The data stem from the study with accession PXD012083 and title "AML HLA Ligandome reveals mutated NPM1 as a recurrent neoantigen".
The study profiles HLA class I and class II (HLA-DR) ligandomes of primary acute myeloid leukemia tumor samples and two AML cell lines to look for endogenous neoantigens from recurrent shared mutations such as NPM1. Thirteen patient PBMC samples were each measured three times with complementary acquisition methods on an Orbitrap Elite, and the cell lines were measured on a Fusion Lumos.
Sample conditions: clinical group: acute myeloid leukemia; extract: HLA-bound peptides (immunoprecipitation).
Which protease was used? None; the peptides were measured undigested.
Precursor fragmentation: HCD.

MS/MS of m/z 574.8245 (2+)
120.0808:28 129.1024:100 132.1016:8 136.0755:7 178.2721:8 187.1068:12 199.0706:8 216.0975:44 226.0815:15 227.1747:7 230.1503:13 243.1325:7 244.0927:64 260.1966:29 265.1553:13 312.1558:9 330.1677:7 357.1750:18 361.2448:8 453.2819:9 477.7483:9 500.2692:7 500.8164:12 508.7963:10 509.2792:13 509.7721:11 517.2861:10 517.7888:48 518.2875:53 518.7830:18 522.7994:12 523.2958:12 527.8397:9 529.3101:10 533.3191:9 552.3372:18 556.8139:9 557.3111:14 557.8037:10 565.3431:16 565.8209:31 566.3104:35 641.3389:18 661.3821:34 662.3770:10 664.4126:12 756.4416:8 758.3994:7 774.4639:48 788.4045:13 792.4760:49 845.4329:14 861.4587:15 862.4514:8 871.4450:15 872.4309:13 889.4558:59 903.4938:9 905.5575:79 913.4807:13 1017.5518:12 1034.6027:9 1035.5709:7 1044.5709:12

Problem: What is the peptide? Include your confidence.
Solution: NELQRFTKL [firm, 99%]

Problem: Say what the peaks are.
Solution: imm(F) = 120.0808; y1 = 132.1016; a2 = 216.0975; b2-H2O = 226.0815; int TK = 230.1503; int EL = 243.1325; b2 = 244.0927; y2 = 260.1966; b3 = 357.1750; y3 = 361.2448; y7(2+) = 453.2819; b8-H2O(2+) = 500.2692; y8-H2O(2+) = 508.7963; b8(2+) = 509.2792; int RFTK = 533.3191; precursor-H2O(2+) = 565.8209; precursor-NH3(2+) = 566.3104; b5 = 641.3389; y5 = 664.4126; y6-H2O = 774.4639; b6 = 788.4045; y6 = 792.4760; a7 = 861.4587; b7-H2O = 871.4450; b7-NH3 = 872.4309; b7 = 889.4558; y7 = 905.5575; b8 = 1017.5518; y8 = 1034.6027

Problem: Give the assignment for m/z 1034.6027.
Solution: mz=1034.6027; ion=y8; description=the last 8 residues (ELQRFTKL), charge 1+

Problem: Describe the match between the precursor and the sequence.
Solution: Theoretical m/z = 574.8248, thus error = -0.4 ppm.

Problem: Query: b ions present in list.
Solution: b2, b3, b5, b6, b7 and b8.